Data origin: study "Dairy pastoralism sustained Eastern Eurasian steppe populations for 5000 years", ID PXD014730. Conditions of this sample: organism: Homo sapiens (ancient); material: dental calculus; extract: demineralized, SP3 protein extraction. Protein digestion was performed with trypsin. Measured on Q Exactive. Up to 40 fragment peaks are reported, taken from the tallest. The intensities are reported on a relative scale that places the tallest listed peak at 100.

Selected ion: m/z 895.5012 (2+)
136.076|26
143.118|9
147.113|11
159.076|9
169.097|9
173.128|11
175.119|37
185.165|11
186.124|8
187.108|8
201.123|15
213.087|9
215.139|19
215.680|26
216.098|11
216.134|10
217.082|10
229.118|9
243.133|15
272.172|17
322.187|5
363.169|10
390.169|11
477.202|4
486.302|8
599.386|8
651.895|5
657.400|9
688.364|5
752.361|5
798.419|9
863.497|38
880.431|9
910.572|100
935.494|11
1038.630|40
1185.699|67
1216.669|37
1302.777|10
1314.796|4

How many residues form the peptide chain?
The peptide is 15 residues long.

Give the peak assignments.
y1 175.119
y2 272.172
y4 486.302
y5 599.386
y8 910.572
y9 1038.630
y10 1185.699
y11^2 657.400
b2 243.133
b3 390.169
b4 477.202
b6 752.361
b7 880.431
b6-64 688.364
a2 215.139
p-64^2 863.497
internal SK 216.134
internal M[+15.9949]SK 363.169

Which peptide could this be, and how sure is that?
1) LEM[+15.9949]SKFQPTLLTLPR (confidence 99%)

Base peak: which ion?
m/z 910.572 is assigned as y8, that is, the last 8 residues (PTLLTLPR), charge 1+.

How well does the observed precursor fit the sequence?
The calculated m/z comes out at 895.4977, for an error of +3.9 ppm.

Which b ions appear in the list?
b2, b3, b4, b6 and b7.